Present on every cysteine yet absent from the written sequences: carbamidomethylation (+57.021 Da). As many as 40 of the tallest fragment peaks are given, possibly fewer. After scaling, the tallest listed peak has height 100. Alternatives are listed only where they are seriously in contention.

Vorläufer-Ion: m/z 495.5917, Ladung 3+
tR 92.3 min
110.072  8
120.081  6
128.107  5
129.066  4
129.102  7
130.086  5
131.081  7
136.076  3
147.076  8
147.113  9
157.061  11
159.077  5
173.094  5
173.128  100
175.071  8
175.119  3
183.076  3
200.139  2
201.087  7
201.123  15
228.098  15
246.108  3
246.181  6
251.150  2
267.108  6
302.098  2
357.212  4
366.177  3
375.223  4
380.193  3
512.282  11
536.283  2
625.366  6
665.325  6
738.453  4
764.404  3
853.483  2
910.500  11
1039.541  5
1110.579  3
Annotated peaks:
ion	m/z
immonium H	110.072
y1-H2O	129.102
y1-NH3	130.086
internal-SA-CO	131.081
internal-SS-CO	147.076
y1	147.113
internal-SS-H2O	157.061
internal-SA	159.077
internal-AE-CO	173.094
a2	173.128
internal-SS	175.071
internal-AE-H2O	183.076
internal-AE	201.087
b2	201.123
internal-SSA-H2O	228.098
internal-SSA	246.108
y2	246.181
internal-LH	251.150
internal-HE	267.108
internal-EGD	302.098
y3-H2O	357.212
internal-HEV	366.177
y3	375.223
internal-LHE	380.193
y4	512.282
y5	625.366
y6	738.453
y7	853.483
y8	910.500
y9	1039.541
y10	1110.579
Leading candidate: SLSSAEGDILHEVK
Probability: 99%
Mods: none | Calculated monoisotopic mass: 1483.7518 Da | Cleavages seen: 11 of 13 | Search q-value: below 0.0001 | Protein match: alpha-amylase (LOC100788193, A0A0R0IUQ7) | Residues: 174-187 | Taxon: Glycine max | Stretches of unproven order: S1-L2

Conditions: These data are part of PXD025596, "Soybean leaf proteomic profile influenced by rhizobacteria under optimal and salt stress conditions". organism=Glycine max. Sample details: material: leaf; setting: growth chamber, vermiculite; time: 28 days after planting. Cleaved with trypsin. Recorded on Q Exactive HF.